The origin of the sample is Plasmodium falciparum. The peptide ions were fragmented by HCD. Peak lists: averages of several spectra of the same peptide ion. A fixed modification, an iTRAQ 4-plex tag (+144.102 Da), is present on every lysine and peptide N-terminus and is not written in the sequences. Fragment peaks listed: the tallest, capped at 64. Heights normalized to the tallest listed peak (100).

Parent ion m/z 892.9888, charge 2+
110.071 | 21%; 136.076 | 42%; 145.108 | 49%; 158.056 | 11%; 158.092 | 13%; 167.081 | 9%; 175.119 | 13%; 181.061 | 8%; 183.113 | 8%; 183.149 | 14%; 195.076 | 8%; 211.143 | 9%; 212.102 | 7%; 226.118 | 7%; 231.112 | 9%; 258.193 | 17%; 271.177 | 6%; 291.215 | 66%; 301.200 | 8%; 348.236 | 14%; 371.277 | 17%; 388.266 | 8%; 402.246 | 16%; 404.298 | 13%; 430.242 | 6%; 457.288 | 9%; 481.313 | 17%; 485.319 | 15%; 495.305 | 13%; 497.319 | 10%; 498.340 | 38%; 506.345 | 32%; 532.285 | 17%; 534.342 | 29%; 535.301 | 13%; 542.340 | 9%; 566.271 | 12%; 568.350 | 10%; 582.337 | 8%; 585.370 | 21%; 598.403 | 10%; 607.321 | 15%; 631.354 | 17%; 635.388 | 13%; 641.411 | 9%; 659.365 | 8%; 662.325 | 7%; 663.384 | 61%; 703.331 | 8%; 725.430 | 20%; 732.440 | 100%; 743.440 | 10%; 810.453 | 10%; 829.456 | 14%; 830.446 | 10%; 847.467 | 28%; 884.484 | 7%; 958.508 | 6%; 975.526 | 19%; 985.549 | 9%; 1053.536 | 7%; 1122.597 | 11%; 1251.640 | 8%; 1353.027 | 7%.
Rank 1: IIYEFQDFSPILR
Confidence in the match: 99%
Modified residues: only the fixed ones
Chemical formula: C83[13C]3H129N18[15N]O22
Backbone bonds with an ion: 10 of 12
Order not fixed by the main ion series: P10-L12
Peaks accounted for:
- Y immonium, 136.076
- whole tag, 145.108
- y1-NH3, 158.092
- y1, 175.119
- internal PI-CO, 183.149
- internal PI, 211.143
- b1, 258.193
- y2-NH3, 271.177
- b2, 371.277
- y4-NH3, 481.313
- y4, 498.340
- a3, 506.345
- b3, 534.342
- y5-NH3, 568.350
- y5, 585.370
- a4, 635.388
- b4, 663.384
- y6, 732.440
- b5, 810.453
- y7-H2O, 829.456
- y7-NH3, 830.446
- y7, 847.467
- y8-NH3, 958.508
- y8, 975.526
- b7, 1053.536
- y9, 1122.597
- y10, 1251.640